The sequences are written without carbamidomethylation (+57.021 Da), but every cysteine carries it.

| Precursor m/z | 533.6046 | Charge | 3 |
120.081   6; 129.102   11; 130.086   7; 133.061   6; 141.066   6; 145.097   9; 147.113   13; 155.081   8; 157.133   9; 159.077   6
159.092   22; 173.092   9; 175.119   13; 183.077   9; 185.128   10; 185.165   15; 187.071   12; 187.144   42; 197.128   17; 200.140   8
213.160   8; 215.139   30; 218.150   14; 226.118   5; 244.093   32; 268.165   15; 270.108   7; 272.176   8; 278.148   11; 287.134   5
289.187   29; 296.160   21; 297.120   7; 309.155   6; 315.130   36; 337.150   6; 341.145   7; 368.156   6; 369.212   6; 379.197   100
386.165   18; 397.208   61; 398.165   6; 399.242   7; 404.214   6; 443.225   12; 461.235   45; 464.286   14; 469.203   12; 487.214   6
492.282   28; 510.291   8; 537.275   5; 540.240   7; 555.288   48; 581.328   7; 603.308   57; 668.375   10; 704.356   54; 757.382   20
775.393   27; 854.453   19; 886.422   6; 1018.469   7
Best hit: [-17.0265]-QALTLADQATAAGDAAK (99%)
Calculated mass: 1597.7948 Da
Backbone bonds with an ion: 13 of 16
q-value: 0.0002
Protein's organism: Mycobacterium tuberculosis
Measured neutral mass: 1597.792 Da
Marked peaks:
- y1-H2O, 129.102
- y1-NH3, 130.086
- y3++, 145.097
- y1, 147.113
- a2, 155.081
- int. AL-CO, 157.133
- int. AD-CO, 159.077
- int. AT, 173.092
- b2, 183.077
- int. AL, 185.128
- int. AD, 187.071
- int. LT-CO, 187.144
- int. LT-H2O, 197.128
- y2-H2O, 200.140
- int. LT, 215.139
- y2, 218.150
- int. DQ, 244.093
- a3, 268.165
- b3-H2O, 278.148
- y3, 289.187
- b3, 296.160
- int. ADQ, 315.130
- a4, 369.212
- b4-H2O, 379.197
- int. ADQA, 386.165
- b4, 397.208
- y4, 404.214
- y5-H2O, 443.225
- y5, 461.235
- b5-H2O, 492.282
- b5, 510.291
- b6, 581.328
- y7, 603.308
- y8, 704.356
- y9-H2O, 757.382
- y9, 775.393
- y10-NH3, 886.422
- y11, 1018.469
Likely co-fragmented peptide: VIWLPPADR, 2+, precursor 533.81. Ions: y1 175.119, b2 213.160, b3 399.242, y5 555.288, y6 668.375, y7 854.453

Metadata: Species: Mycobacterium tuberculosis TBR27. Sample conditions: material: inner membrane domain fraction; medium: Middlebrook 7H9 with OADC. The proteins had been digested by trypsin. Tandem mass spectra were obtained on Q Exactive.